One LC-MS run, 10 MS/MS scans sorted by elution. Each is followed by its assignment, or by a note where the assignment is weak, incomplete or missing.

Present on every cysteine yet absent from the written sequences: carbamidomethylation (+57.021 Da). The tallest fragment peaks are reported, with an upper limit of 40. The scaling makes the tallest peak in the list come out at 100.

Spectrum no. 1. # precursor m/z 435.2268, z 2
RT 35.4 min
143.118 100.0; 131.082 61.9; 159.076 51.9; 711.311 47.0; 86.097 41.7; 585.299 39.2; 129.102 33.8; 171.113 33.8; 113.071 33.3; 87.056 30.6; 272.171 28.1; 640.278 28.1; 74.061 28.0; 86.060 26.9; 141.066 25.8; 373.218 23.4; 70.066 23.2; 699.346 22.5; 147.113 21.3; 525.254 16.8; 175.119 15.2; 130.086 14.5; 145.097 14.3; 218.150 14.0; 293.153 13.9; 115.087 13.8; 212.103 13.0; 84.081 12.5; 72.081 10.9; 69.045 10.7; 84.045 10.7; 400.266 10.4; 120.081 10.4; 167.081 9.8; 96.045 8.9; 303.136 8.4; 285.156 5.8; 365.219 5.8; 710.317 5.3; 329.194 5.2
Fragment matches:
m/z 175.119: y(1) +R
m/z 272.171: y(2) +P
m/z 373.218: y(3) +T
m/z 585.299: y(5) +PD
m/z 293.153: y(5)++
m/z 699.346: y(6) +N
m/z 171.113: b(2) +GI
m/z 285.156: b(3) +N
m/z 143.118: a(2)
m/z 70.066: Imm-P
m/z 74.061: Imm-T
m/z 86.097: Imm-L/I
m/z 87.056: Imm-N
Rank 1: GINPDTPR
Assignment confidence: 0.99
Order not fixed by the main ion series: G1-I2, P4-D5

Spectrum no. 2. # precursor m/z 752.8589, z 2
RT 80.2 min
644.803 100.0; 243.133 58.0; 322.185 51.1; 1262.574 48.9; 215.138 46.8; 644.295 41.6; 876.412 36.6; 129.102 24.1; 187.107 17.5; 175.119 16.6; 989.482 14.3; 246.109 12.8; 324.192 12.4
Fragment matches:
m/z 175.119: y(1) +R
m/z 876.412: y(7)
m/z 989.482: y(8) +L
m/z 1262.574: y(11) +SGE
m/z 243.133: b(2) +LE
m/z 644.295: y(5)-NH3
m/z 215.138: a(2)
Rank 1: LESGELTNEEIDR
Assignment confidence: 0.90
From protein: Uncharacterized protein (THAPSDRAFT_9776, B8CC95) | Residues: 239-251 | Order not fixed by the main ion series: L1-E2, S3-E5, T7-D12

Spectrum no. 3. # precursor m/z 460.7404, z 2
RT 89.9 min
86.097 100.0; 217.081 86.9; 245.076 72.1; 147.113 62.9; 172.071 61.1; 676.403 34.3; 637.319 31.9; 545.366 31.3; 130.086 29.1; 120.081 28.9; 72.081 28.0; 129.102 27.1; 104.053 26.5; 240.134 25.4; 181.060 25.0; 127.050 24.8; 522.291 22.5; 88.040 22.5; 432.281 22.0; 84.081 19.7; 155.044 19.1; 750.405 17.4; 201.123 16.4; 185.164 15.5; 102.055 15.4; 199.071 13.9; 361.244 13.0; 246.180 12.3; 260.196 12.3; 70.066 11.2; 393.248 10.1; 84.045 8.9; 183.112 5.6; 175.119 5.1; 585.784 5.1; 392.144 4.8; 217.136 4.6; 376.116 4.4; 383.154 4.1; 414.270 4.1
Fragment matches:
m/z 147.113: y(1) +K
m/z 260.196: y(2) +L
m/z 361.244: y(3) +T
m/z 432.281: y(4) +A
m/z 545.366: y(5) +L
m/z 676.403: y(6) +M
m/z 245.076: b(2) +DE
m/z 376.116: b(3) +M
m/z 129.102: y(1)-H2O
m/z 130.086: y(1)-NH3
m/z 414.270: y(4)-H2O
m/z 88.040: a(1)
m/z 217.081: a(2)
m/z 84.045: Imm-E-H2O
m/z 84.081: Imm-K-NH3
m/z 86.097: Imm-L/I
m/z 102.055: Imm-E
m/z 104.053: Imm-M
Rank 1: DEMLATLK
Assignment confidence: 0.99
From protein: Glyceraldehyde-3-phosphate dehydrogenase (GAPD4, B8C303) | Residues: 264-271 | Order not fixed by the main ion series: D1-E2
Probable co-eluting peptide: GNLDEFVK, 2+, precursor 461.24. Ions: b(2) 172.071, y(2) 246.180, y(3) 393.248, y(4) 522.291, y(5) 637.319, y(6) 750.405

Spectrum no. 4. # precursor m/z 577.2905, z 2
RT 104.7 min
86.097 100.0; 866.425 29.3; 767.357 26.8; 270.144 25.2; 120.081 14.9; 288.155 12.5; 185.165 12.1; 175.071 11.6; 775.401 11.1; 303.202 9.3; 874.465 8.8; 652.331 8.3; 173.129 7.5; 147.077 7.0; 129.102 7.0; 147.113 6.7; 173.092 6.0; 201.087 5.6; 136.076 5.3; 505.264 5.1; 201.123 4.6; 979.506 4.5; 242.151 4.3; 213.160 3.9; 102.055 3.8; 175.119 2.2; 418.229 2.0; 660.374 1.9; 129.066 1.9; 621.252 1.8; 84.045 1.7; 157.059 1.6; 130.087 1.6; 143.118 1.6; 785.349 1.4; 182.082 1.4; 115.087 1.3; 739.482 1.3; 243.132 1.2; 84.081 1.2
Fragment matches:
m/z 147.113: y(1) +K
m/z 303.202: y(3) +GV
m/z 418.229: y(4) +D
m/z 505.264: y(5) +S
m/z 652.331: y(6) +F
m/z 767.357: y(7) +D
m/z 866.425: y(8) +V
m/z 979.506: y(9) +I
m/z 175.071: b(2) +SS
m/z 288.155: b(3) +I
m/z 129.102: y(1)-H2O
m/z 130.087: y(1)-NH3
m/z 157.059: b(2)-H2O
m/z 270.144: b(3)-H2O
m/z 147.077: a(2)
m/z 173.129: internal SI-CO
m/z 185.165: internal IV-CO
m/z 201.123: internal SI
m/z 213.160: internal IV
m/z 84.081: Imm-K-NH3
m/z 86.097: Imm-L/I
m/z 120.081: Imm-F
Rank 1: SSIVDFSDGVK
Assignment confidence: 0.99
From protein: Band 7 domain-containing protein (THAPSDRAFT_268160, B8BTC7) | Residues: 214-224 | Order not fixed by the main ion series: G9-V10

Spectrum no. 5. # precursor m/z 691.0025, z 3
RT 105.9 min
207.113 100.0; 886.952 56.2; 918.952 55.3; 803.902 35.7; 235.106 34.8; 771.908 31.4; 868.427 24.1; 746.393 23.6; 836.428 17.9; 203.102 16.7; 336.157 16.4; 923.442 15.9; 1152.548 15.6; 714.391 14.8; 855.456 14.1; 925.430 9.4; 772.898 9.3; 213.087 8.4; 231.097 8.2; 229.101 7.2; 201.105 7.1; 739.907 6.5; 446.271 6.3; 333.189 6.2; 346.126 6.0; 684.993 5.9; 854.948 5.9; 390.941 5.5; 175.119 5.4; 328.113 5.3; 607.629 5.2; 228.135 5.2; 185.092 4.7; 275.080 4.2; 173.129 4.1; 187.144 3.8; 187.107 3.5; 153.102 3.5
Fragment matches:
m/z 175.119: y(1) +R
m/z 333.189: y(3) +GT
m/z 446.271: y(4) +I
m/z 746.393: y(13)++
m/z 803.902: y(14)++ +D
m/z 868.427: y(15)++ +E
m/z 918.952: y(16)++ +T
m/z 235.106: b(2) +AY
m/z 336.157: b(3) +T
m/z 714.391: y(13)-CH4SO++
m/z 771.908: y(14)-CH4SO++
m/z 836.428: y(15)-CH4SO++
m/z 886.952: y(16)-CH4SO++
m/z 207.113: a(2)
m/z 684.993: p-H2O+++
m/z 203.102: internal TE-CO
m/z 213.087: internal TE-H2O
m/z 231.097: internal TE
m/z 328.113: internal TED-H2O
m/z 346.126: internal TED
Rank 1: AYTEDGM[+15.9949]M[+15.9949]RPIQSLIGTR
Assignment confidence: 0.90
From protein: Uncharacterized protein (THAPSDRAFT_24512, B8CAG8) | Residues: 97-114 | Order not fixed by the main ion series: A1-Y2, G6-L14, G16-T17

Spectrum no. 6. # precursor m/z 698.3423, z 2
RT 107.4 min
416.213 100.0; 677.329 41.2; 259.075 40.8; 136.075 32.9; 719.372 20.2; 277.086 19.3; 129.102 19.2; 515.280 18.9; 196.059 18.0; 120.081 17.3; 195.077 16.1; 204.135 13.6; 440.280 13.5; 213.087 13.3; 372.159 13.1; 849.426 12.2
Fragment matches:
m/z 204.135: y(2) +GK
m/z 416.213: y(4) +PD
m/z 515.280: y(5) +V
m/z 719.372: y(7) +GF
m/z 277.086: b(2) +EM[+15.9949]
m/z 677.329: b(6)
m/z 129.102: y(1)-H2O
m/z 213.087: b(2)-CH4SO
m/z 259.075: b(2)-H2O
m/z 372.159: b(3)-H2O
m/z 120.081: Imm-F
Rank 1: EM[+15.9949]LSTVGFVPDGK
Assignment confidence: 0.90
From protein: ABC cassette-containing protein (THAPSDRAFT_262083, B8C1A4) | Residues: 424-436 | Order not fixed by the main ion series: E1-M2, L3-V6, G7-F8, P10-D11, G12-K13

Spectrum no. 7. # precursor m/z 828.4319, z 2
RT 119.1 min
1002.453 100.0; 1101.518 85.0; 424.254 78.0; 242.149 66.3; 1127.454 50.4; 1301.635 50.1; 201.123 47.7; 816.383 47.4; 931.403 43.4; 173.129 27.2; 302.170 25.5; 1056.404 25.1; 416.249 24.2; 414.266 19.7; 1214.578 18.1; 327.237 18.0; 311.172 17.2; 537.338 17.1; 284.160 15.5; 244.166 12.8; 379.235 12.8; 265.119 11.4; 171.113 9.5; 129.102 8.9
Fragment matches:
m/z 816.383: y(7)
m/z 931.403: y(8) +D
m/z 1002.453: y(9) +A
m/z 1101.518: y(10) +V
m/z 1301.635: y(12) +SI
m/z 171.113: b(2) +IG
m/z 242.149: b(3) +A
m/z 424.254: b(5)-H2O
m/z 537.338: b(6)-H2O
m/z 173.129: internal LS-CO
m/z 201.123: internal LS
Rank 1: IGALSIVADSPEEAQR
Assignment confidence: 0.99
From protein: Aspartate aminotransferase (AAT1_2, B5YN39) | Residues: 272-287 | Order not fixed by the main ion series: I1-G2, S5-I6, S10-R16

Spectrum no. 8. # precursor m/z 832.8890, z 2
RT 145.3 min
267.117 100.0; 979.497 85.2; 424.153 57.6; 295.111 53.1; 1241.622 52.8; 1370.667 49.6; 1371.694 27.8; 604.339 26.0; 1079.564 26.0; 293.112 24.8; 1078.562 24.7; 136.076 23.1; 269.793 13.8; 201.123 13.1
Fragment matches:
m/z 604.339: y(5)
m/z 979.497: y(8) +NNF
m/z 1078.562: y(9) +V
m/z 1241.622: y(10) +Y
m/z 1370.667: y(11) +E
m/z 295.111: b(2) +MY
m/z 424.153: b(3) +E
m/z 267.117: a(2)
m/z 293.112: internal YE
m/z 136.076: Imm-Y
m/z 1079.564: y(9) iso1
Rank 1: MYEYVNNFTNTLR
Assignment confidence: 0.90
From protein: EF-hand domain-containing protein (THAPSDRAFT_21640, B8BX37) | Residues: 442-454 | Order not fixed by the main ion series: M1-Y2, N6-F8, T9-R13

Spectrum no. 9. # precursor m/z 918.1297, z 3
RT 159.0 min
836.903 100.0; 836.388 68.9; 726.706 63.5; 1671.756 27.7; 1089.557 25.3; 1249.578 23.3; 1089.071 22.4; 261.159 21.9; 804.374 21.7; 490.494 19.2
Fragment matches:
m/z 1671.756: y(14)
m/z 836.388: y(14)++
m/z 1089.071: y(19)++
m/z 261.159: b(2) +IF
Rank 1: IFEEGPPVIVPPETFHEM[+15.9949]ELAAQR
Assignment confidence: 0.60

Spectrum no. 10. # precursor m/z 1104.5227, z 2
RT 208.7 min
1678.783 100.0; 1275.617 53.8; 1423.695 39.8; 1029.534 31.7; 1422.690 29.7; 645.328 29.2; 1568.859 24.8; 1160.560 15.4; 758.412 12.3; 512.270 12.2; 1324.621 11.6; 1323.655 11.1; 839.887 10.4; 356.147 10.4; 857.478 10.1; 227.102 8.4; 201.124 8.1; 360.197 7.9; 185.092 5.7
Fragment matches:
m/z 360.197: y(3) +NAR
m/z 645.328: y(6) +GDI
m/z 758.412: y(7) +L
m/z 857.478: y(8) +V
m/z 1029.534: y(10) +GD
m/z 1160.560: y(11) +M
m/z 1678.783: y(15)
m/z 839.887: y(15)++
m/z 512.270: b(5)-H2O
m/z 227.102: internal PE
Rank 1: VDITTPEEYMGDVLGDINAR
Assignment confidence: 0.90
From protein: Elongation factor G, mitochondrial (THAPSDRAFT_25629, B8CET1) | Residues: 700-719 | Order not fixed by the main ion series: V1-T5, P6-Y9, G11-D12, G15-I17, N18-R20

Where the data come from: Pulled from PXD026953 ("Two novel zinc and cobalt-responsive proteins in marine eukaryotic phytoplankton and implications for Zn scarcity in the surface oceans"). The protein sample was treated with trypsin for digestion. Mass spectrometer: Q Exactive.